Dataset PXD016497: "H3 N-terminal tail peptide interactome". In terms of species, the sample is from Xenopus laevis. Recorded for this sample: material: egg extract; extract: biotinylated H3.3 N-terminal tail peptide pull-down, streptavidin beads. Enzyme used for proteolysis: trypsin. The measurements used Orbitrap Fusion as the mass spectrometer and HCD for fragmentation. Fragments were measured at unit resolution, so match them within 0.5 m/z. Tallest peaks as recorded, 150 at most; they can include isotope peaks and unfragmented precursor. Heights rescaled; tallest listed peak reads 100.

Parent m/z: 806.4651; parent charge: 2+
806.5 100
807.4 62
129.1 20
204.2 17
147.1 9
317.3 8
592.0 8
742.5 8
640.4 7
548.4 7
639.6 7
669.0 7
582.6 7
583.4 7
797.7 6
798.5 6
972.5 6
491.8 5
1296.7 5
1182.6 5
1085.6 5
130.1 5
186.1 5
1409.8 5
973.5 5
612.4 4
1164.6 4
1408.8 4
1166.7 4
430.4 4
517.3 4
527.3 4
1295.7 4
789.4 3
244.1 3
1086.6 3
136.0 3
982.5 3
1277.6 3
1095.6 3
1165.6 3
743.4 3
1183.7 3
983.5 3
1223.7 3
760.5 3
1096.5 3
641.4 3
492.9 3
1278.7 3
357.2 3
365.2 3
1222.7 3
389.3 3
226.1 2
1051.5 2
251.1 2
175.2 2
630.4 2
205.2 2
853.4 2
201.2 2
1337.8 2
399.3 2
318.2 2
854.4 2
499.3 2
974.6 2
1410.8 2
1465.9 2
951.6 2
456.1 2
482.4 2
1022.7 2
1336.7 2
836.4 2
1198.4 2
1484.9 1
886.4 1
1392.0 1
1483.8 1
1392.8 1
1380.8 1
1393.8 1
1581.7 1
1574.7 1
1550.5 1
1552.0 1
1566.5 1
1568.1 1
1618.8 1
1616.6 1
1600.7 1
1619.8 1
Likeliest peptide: KFNHINVELSLLGK
How sure: 99%
Close rivals: none in contention
Mods: none | Precursor mass error: +0.8 ppm | Share of listed intensity explained: 39% | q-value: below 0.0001
Ion assignments: y1-H2O (129.1), y2 (204.2), y1 (147.1), y3 (317.3), b10 2+ (592.0), y13 2+ (742.5), b5 (640.4), b9 2+ (548.4), y12 2+ (669.0), precursor-H2O 2+ (797.7), y9 (972.5), b8 2+ (491.8), b10 (1182.6), y10 (1085.6), y2-H2O (186.1), y9 isotope (973.5), b10-H2O (1164.6), b12 (1408.8), y4 (430.4), y5 (517.3), b4 (527.3), b11 (1295.7), y10 isotope (1086.6), b8 (982.5), b11-H2O (1277.6), b9 (1095.6), b10 isotope (1183.7), b5 isotope (641.4), y11 (1222.7), y6 (630.4), b7 (853.4), a4 (499.3), b13 (1465.9), y12 (1336.7), b7-NH3 (836.4), b12-NH3 (1392.0), y13 (1483.8), a12 (1380.8)